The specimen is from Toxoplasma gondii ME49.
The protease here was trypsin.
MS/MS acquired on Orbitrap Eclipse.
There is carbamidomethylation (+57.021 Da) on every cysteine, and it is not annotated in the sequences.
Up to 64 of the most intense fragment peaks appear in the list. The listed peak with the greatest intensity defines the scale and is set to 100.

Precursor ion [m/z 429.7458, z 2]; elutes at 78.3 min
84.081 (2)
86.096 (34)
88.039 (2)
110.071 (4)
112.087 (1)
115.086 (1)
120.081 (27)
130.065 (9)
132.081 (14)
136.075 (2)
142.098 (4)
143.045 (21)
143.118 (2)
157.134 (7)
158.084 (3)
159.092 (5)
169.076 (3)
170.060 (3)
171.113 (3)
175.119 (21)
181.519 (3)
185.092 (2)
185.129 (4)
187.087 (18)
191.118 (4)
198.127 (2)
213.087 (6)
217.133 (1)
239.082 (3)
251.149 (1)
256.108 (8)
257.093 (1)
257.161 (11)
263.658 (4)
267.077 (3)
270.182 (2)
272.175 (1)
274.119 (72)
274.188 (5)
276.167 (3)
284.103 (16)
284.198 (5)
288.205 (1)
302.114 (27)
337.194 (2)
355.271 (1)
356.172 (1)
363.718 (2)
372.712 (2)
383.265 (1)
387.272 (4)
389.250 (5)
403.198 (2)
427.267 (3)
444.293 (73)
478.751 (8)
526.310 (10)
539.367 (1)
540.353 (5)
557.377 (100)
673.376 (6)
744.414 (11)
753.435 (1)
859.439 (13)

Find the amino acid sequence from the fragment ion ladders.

The precursor, m/z 429.7458 with charge state 2+, has neutral mass 857.477 Da.

The y ladder begins at 19.018 (water plus a proton) and is read from the C-terminus:
y1 175.119: +156.101 = R
y2 274.188: +99.069 = V
y3 387.272: +113.084 = L/I
y4 444.293: +57.021 = G
y5 557.377: +113.084 = L/I
Delta (MH+ - last y): 301.11 = a gap that fits D + W (order open)

Result: <gap 301.11>LGLVR, incomplete where a mass is shown. Mass does not tell L from I, so L stands for either.

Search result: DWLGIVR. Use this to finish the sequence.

Gap 301.11 -> DW (301.106)
Total: 857.476 Da calculated, 857.477 Da from the precursor.

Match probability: 99%
Labelled peaks:
imm L/I: 86.10
a1: 88.04
imm R-NH3: 112.09
LG-CO internal: 143.12
imm W: 159.09
LG internal: 171.11
y1: 175.12
y2-NH3: 257.16
GIV internal: 270.18
a2: 274.12
y2: 274.19
b2-H2O: 284.10
LGI internal: 284.20
b2: 302.11
y6-NH3^2+: 363.72
LGIV internal: 383.27
y3: 387.27
y4-NH3: 427.27
y4: 444.29
y5-NH3: 540.35
y5: 557.38
Looks chimeric with: LAFPDAFHLTR, 3+, precursor 429.90. Ions: b2 185.13, y2 276.17, y3 389.25, y4 526.31, y5 673.38, y6 744.41, y7 859.44